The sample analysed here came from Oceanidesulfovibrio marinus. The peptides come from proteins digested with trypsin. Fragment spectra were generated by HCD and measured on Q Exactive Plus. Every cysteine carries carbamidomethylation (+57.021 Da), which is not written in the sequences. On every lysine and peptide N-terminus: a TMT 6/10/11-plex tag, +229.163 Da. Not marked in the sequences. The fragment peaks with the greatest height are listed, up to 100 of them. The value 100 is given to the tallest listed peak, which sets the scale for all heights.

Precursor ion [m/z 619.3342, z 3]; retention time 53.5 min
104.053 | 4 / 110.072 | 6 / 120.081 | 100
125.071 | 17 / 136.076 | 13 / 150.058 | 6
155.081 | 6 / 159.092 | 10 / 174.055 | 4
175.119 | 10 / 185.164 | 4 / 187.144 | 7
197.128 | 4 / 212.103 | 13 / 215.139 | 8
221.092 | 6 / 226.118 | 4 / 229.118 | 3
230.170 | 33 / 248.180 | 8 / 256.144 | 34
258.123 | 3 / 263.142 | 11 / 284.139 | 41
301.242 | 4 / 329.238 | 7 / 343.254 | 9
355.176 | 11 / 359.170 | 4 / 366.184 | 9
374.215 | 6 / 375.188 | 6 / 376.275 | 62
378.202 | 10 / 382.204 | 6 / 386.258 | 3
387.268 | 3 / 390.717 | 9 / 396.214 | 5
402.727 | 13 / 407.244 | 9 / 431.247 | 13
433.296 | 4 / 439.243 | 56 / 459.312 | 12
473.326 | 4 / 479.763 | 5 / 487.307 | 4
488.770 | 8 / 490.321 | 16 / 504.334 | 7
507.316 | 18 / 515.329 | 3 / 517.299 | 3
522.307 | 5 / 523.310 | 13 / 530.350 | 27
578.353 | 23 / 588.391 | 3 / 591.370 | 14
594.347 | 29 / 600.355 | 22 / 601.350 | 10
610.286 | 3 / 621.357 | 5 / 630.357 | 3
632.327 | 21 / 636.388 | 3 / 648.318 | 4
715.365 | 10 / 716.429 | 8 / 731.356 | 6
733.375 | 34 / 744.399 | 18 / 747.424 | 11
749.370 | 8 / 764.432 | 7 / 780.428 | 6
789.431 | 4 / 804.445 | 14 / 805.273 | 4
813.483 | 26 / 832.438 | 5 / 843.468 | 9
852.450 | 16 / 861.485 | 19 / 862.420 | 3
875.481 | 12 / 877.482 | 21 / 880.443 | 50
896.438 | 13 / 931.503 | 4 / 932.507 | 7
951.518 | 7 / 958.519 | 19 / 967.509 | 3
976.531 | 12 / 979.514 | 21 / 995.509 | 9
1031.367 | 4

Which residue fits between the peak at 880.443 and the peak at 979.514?
Gap: 99.071 | Match: valine (V) | Residue mass: 99.068

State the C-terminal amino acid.
Lysine [K].

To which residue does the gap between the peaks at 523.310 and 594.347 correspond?
The gap equals 71.037 and corresponds to alanine (A), which has a residue mass of 71.037.

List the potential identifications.
VGMDTFVPWAM(ox)K - 0.99

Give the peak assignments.
104.053 → imm. M
120.081 → imm. F
159.092 → imm. W
230.170 → tag ion
301.242 → a1
329.238 → b1
355.176 → internal-PWA
376.275 → y1
382.204 → y4-NH3^2
386.258 → b2
390.717 → y4^2
407.244 → y5-CH4SO^2
439.243 → y5^2
459.312 → y2-CH4SO
517.299 → b3
523.310 → y2
530.350 → y3-CH4SO
594.347 → y3
632.327 → b4
715.365 → b5-H2O
716.429 → y4-CH4SO
733.375 → b5
780.428 → y4
813.483 → y5-CH4SO
852.450 → a6
877.482 → y5
880.443 → b6
951.518 → a7
979.514 → b7

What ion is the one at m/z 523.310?
m/z 523.310 is labelled y2, which refers to the last 2 residues (MK), charge 1+.

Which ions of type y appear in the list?
y1, y2, y3, y4 and y5.

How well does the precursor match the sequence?
The expected m/z is 619.3332, making the error +1.6 ppm.

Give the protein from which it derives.
Amino acid ABC transporter substrate-binding protein (DQK91_17565, A0A6P1ZCS0), residues 50 to 61.